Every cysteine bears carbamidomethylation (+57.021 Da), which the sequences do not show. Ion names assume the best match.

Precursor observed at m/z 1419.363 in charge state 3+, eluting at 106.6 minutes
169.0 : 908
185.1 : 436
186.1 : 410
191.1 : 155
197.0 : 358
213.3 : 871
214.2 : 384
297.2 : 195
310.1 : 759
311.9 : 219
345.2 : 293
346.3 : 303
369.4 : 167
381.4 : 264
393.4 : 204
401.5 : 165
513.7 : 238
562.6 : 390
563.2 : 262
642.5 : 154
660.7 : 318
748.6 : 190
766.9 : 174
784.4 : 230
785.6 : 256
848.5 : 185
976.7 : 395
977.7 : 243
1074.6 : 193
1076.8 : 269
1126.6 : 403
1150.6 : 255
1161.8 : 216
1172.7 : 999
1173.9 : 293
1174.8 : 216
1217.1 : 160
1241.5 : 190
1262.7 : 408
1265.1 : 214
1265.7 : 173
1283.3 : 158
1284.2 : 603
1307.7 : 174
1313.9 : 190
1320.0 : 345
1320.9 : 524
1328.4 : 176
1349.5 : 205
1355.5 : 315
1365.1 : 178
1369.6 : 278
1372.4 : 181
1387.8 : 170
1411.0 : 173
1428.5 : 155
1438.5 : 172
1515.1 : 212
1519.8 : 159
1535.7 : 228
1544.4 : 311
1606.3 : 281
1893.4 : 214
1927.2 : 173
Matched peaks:
185.1,a2
213.3,b2
310.1,b3
345.2,y3
381.4,a4
642.5,y6-H2O
660.7,y6
784.4,b7
848.5,y8
976.7,y10
977.7,y10+i
1172.7,y12
1173.9,y12+i
1262.7,y23(2+)
1320.0,y24(2+)
1355.5,y25(2+)
Best candidate: VLPVPM[+15.9949]MNIVNGGAHADNPIDFQEFMVMPVGATSLSDAVR
Match probability: 30%
Other possibilities: VLPVPMM[+15.9949]NIVNGGAHADNPIDFQEFMVMPVGATSLSDAVR [30%]; VLPVPMMNIVNGGAHADNPIDFQEFMVM[+15.9949]PVGATSLSDAVR [20%]; VLPVPMMNIVNGGAHADNPIDFQEFM[+15.9949]VMPVGATSLSDAVR [5%]
Protein match: Enolase (eno, A9W6G9); Taxon: Methylorubrum extorquens; Measured neutral mass: 4255.067 Da

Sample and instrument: The sample was taken from Methylorubrum extorquens PA1. Sample conditions: strain: PA1; material: bacterial cells. Protease for the digest: trypsin. The fragmentation method was HCD, and the measurements were made on Orbitrap Fusion. Fragment tolerance: 0.5 m/z.